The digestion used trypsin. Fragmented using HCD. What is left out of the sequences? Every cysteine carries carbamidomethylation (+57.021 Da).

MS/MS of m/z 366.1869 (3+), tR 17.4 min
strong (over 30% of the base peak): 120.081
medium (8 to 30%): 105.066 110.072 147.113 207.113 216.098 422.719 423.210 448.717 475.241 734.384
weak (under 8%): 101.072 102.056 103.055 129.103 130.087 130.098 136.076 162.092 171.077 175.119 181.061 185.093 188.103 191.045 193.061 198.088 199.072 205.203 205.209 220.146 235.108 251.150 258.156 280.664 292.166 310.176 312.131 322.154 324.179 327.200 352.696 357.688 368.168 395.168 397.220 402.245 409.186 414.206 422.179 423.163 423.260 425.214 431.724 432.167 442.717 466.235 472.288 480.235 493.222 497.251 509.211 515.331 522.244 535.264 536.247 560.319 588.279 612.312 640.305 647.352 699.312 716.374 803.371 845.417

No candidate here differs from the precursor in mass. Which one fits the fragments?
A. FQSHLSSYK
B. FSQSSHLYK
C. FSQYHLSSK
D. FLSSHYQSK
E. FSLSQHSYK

Option: B; peptide: FSQSSHLYK. Totals of matched b and y ions: 4 for A, 11 for B, 5 for C, 2 for D and 5 for E.

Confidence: 99%
Assignments:
y1: 147.113
y2: 310.176
y3: 423.260
y4: 560.319
y4^2: 280.664
y5: 647.352
y5^2: 324.179
y6: 734.384
y7^2: 431.724
y8^2: 475.241
b2: 235.108
y1-H2O: 129.103
y1-NH3: 130.087
y2-H2O: 292.166
y6-H2O: 716.374
y7-NH3: 845.417
y7-H2O^2: 422.719
y7-NH3^2: 423.210
y8-H2O^2: 466.235
a2: 207.113
SQ-CO internal: 188.103
SQ-H2O internal: 198.088
SQ internal: 216.098
HL internal: 251.150
SSH internal: 312.131
SSHL internal: 425.214
imm Q: 101.072
imm H: 110.072
imm F: 120.081
imm Y: 136.076